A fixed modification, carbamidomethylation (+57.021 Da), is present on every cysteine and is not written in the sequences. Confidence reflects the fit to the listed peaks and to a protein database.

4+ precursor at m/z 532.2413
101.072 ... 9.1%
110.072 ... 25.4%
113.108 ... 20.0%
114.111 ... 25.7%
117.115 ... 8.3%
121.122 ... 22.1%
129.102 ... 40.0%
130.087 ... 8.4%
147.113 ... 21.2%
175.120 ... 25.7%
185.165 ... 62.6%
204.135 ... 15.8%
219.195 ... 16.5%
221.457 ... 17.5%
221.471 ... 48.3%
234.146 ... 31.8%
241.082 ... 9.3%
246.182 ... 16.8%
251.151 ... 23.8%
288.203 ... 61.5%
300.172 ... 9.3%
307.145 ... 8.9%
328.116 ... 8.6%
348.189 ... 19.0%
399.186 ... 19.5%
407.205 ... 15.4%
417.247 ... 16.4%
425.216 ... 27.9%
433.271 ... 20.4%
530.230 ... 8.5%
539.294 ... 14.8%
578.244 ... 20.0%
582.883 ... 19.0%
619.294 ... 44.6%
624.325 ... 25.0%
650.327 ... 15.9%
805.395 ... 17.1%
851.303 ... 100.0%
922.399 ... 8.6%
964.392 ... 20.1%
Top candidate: LHSSPQM(+15.99)AAQHNMVDDGSGK
Probability: 99%
Next best: none
Chemical formula: C85H136N28O32S2
Precursor mass error: +2.1 ppm
Cleavages seen: 10 of 19
Protein: Scinderin (SCIN, Q9Y6U3)
Position in protein: 378-397
Taxon: Homo sapiens
Labelled peaks:
y(1): 147.113
y(2): 204.135
y(4): 348.189
y(6): 578.244
y(9): 922.399
y(10)^2: 530.230
b(2): 251.151
b(4): 425.216
b(6): 650.327
b(7)^2: 399.186
y(1)-H2O: 129.102
y(1)-NH3: 130.087
b(4)-H2O: 407.205
imm(Q): 101.072
imm(H): 110.072

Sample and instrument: Taxonomy: Homo sapiens. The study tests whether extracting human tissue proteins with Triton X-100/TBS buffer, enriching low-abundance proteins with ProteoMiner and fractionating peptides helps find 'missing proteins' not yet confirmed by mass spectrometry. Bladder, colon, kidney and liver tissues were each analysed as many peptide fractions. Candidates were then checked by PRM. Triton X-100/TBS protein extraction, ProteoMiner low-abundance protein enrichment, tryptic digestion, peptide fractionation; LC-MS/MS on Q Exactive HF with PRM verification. The digesting enzyme was trypsin. How were the ions fragmented? By HCD.